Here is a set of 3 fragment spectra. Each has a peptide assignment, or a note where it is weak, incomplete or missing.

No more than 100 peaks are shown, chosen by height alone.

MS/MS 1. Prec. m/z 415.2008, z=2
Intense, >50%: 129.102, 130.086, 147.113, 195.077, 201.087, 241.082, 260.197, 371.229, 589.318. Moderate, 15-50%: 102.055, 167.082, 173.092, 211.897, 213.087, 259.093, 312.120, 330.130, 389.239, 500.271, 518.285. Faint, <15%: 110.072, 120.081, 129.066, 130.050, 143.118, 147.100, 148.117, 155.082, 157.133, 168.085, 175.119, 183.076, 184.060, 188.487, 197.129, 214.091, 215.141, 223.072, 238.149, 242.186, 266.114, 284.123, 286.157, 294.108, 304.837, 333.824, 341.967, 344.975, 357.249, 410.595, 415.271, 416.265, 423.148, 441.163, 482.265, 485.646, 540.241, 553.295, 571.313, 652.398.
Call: EEAE(-h2o)ELK - 40%; else EE(-h2o)AEELK - 25%; else E(-h2o)EAEELK - 20%; else EEAEE(-h2o)LK - 5%
Annotated peaks (first sequence): 147.113 y1, 260.197 y2, 389.239 y3, 500.271 y4, 571.313 y5, 286.157 y5++, 259.093 b2, 330.130 b3, 441.163 b4, 129.102 y1-H2O, 130.086 y1-NH3, 242.186 y2-H2O, 371.229 y3-H2O, 482.265 y4-H2O, 553.295 y5-H2O, 241.082 b2-H2O, 312.120 b3-H2O, 423.148 b4-H2O, 102.055 a1, 155.082 int(AE(-h2o)-CO), 173.092 int(EA-CO), 183.076 int(AE(-h2o)), 201.087 int(EA), 148.117 y1 isotope

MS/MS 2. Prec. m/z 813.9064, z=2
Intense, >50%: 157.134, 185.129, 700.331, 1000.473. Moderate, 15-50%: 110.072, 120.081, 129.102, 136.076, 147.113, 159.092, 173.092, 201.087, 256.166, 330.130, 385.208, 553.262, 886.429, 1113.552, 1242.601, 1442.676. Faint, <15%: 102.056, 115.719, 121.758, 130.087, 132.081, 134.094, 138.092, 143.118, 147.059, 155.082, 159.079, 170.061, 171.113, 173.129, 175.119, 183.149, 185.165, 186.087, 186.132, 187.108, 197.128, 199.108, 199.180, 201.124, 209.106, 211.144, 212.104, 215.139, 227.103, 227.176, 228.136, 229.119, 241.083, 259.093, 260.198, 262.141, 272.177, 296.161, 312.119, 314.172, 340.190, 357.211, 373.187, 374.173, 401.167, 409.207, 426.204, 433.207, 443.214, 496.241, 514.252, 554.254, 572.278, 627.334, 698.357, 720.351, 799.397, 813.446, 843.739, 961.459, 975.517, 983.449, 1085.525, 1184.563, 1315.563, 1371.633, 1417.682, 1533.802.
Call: ALAEEINSVFGSFDK - 99%
Backbone bonds with an ion: 13 of 14; Peptide ends: one end was not made by the enzyme
Annotated peaks: 147.113 y1, 262.141 y2, 409.207 y3, 496.241 y4, 553.262 y5, 700.331 y6, 799.397 y7, 886.429 y8, 1000.473 y9, 1113.552 y10, 1242.601 y11, 1371.633 y12, 1442.676 y13, 185.129 b2, 256.166 b3, 385.208 b4, 514.252 b5, 627.334 b6, 129.102 y1-H2O, 130.087 y1-NH3, 983.449 y9-NH3, 157.134 a2, 357.211 a4, 173.092 int(AE-CO), 187.108 int(SV), 201.087 int(AE), 228.136 int(IN), 241.083 int(EE-H2O), 259.093 int(EE), 296.161 int(LAE-H2O), 312.119 int(AEE-H2O), 314.172 int(LAE), 330.130 int(AEE), 443.214 int(LAEE), 102.056 E immonium, 120.081 F immonium, 186.132 b2 isotope

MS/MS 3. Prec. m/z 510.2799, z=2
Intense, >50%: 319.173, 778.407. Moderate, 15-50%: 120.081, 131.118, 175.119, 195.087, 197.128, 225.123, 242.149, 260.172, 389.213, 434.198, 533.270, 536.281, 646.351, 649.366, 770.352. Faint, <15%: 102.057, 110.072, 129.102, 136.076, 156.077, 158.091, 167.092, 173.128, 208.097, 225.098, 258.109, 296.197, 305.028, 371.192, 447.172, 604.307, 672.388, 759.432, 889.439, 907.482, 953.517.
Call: IQELFE(me)AR - 85%
Backbone bonds with an ion: 5 of 7
Annotated peaks: 175.119 y1, 389.213 y3, 536.281 y4, 649.366 y5, 778.407 y6, 242.149 b2, 371.192 b3, 158.091 y1-NH3, 889.439 y7-NH3, 225.123 b2-NH3, 258.109 int(QE), 120.081 F immonium

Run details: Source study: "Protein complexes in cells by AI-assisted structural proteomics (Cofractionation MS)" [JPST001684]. Taxon: Bacillus subtilis subsp. subtilis str. 168. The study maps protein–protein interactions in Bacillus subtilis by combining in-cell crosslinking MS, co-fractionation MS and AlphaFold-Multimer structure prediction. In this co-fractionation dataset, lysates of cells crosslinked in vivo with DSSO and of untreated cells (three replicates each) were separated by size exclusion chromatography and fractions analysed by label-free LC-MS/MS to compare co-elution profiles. Enzyme: trypsin. Acquisition was done on Q Exactive.